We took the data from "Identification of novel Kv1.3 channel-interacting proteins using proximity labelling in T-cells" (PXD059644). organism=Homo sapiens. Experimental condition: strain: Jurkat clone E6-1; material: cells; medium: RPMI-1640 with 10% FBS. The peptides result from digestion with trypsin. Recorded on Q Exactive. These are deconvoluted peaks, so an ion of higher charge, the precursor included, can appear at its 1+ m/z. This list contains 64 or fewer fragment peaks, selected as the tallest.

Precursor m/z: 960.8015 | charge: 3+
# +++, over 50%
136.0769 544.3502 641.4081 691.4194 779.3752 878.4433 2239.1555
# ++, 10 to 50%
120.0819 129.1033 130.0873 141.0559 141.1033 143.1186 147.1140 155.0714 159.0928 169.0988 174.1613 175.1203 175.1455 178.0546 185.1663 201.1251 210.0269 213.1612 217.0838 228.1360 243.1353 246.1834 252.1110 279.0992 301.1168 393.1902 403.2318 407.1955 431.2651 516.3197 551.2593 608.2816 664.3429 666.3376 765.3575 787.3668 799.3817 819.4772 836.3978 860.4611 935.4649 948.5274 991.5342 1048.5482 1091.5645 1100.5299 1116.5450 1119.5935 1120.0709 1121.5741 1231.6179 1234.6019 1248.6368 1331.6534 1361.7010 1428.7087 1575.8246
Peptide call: HSPAPPPDPGFPAPSPPPADSPSEGFSLK (confidence 90%)
Molecular formula: C132H190N32O41
Calculated mass: 2879.3766 Da
Precursor mass error: +2.1 ppm
Cleavages seen: 7 of 28
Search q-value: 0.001
Organism: Homo sapiens
Observed mass: 2879.383 Da
Ions assigned:
120.0819: F immonium
129.1033: y1-H2O
130.0873: y1-NH3
147.1140: y1
393.1902: b4
666.3376: y13(2+)
799.3817: b8
1100.5299: b11
1234.6019: y12
1331.6534: y13
1428.7087: y14